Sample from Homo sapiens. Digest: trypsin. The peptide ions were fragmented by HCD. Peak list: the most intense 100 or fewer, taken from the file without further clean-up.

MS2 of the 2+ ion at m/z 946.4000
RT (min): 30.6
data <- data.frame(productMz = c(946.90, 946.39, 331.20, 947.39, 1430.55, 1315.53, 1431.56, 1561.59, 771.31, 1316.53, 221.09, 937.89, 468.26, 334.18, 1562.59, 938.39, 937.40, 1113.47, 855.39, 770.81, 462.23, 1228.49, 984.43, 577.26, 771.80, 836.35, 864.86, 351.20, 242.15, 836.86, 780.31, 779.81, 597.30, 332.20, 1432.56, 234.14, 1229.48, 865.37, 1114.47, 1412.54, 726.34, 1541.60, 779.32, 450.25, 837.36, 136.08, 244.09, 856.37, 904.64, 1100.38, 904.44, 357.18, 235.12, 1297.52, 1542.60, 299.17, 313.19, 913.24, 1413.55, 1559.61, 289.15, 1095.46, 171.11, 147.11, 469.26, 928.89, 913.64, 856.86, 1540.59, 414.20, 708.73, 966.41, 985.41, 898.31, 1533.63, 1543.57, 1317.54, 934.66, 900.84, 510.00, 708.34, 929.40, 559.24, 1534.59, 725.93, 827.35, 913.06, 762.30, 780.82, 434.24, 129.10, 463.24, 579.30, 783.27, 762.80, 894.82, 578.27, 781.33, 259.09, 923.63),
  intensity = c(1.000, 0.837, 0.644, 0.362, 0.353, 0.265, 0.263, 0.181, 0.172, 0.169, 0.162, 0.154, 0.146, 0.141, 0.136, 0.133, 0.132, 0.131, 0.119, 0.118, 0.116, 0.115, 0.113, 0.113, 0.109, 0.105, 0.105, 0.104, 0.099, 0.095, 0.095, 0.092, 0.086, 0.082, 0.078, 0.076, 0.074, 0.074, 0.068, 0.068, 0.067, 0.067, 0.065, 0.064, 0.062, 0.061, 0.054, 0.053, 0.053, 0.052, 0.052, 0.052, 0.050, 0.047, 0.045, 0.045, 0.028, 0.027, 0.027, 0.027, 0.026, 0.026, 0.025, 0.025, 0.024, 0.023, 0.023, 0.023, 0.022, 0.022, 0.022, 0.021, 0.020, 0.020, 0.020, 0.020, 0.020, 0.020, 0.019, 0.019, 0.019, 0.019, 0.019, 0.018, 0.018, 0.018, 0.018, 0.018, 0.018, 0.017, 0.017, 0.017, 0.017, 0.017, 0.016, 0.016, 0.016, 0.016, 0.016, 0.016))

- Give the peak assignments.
  147.11 y1, 234.14 y2, 331.20 y3, 468.26 y4, 597.30 y5, 726.34 y6, 855.39 y7, 984.43 y8, 1113.47 y9, 1228.49 y10, 1315.53 y11, 1430.55 y12, 779.81 y13(2+), 836.35 y14(2+), 864.86 y15(2+), 221.09 b2, 334.18 b3, 462.23 b4, 577.26 b5, 779.32 b7, 1561.59 b13, 129.10 y1-18, 313.19 y3-18, 450.25 y4-18, 708.34 y6-18, 966.41 y8-18, 1095.46 y9-18, 1297.52 y11-18, 1412.54 y12-18, 1540.59 y13-18, 1541.60 y13-17, 770.81 y13-18(2+), 771.31 y13-17(2+), 827.35 y14-18(2+), 762.30 b7-17, 1543.57 b13-18, 434.24 a4, 937.40 p-18(2+), 946.39 p(2+), 171.11 internal GL, 235.12 internal HP, 242.15 internal LQ, 244.09 internal QD, 259.09 internal EE, 299.17 internal GLQ, 357.18 internal LQD, 414.20 internal GLQD, 136.08 immonium Y, 332.20 y3 13C, 463.24 b4 13C, 469.26 y4 13C, 578.27 b5 13C, 771.80 y13-17(2+) 13C, 780.31 y13(2+) 13C, 780.82 y13(2+) 13C2, 836.86 y14(2+) 13C, 837.36 y14(2+) 13C2, 865.37 y15(2+) 13C, 946.90 p(2+) 13C, 947.39 p(2+) 13C2, 1114.47 y9 13C, 1316.53 y11 13C, 1317.54 y11 13C2, 1413.55 y12-18 13C, 1431.56 y12 13C, 1432.56 y12 13C2, 1542.60 y13-17 13C, 1562.59 b13 13C

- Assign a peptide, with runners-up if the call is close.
  YGLQDSDEEEEEHPSK
Estimated confidence: 0.99

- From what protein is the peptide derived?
  Nuclear pore complex protein Nup98-Nup96 (NUP98, P52948), residues 883 to 898.

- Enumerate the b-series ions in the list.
  b2, b3, b4, b5, b7 and b13.